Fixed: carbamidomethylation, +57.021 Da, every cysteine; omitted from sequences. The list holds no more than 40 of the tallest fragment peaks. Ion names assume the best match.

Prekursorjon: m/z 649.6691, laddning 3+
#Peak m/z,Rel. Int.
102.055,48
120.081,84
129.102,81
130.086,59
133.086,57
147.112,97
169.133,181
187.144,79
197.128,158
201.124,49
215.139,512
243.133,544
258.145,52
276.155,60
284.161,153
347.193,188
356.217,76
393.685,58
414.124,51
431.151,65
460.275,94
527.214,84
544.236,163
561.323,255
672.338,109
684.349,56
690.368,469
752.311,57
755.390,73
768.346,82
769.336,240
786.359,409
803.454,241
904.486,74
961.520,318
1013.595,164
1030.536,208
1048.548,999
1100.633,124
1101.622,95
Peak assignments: y1 (147.112), y2 (276.155), y3 (347.193), y4 (460.275), y5 (561.323), y6 (690.368), y7 (803.454), y8 (904.486), y9 (961.520), y10 (1048.548), b2 (243.133), b3 (356.217), b7 (786.359), y1-H2O (129.102), y1-NH3 (130.086), y2-H2O (258.145), y10-H2O (1030.536), b7-H2O (768.346), b7-NH3 (769.336), a2 (215.139), LS internal (201.124), SDNN internal (431.151), imm. E (102.055)
Candidate: LELSDNNISGTLETLAEK [almost certain]
Mods: none | Formula: C82H139N21O33 | Theoretical neutral mass: 1945.9844 Da | Matched intensity: 75% | Bond coverage: 13 of 17 | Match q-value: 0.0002 | Source protein: Acidic leucine-rich nuclear phosphoprotein 32 family member E (anp32e, Q6NUW5) | Protein positions: 69-86 | Precursor neutral mass: 1945.985 Da | Residues the ladder does not order: L1-E2, S4-N7

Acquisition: The sample analysed here came from Danio rerio. The sample: material: larval heads. Cleavage enzyme: trypsin. Instrument of acquisition: Q Exactive. Charge deconvolution was applied to those fragments whose charge was readable.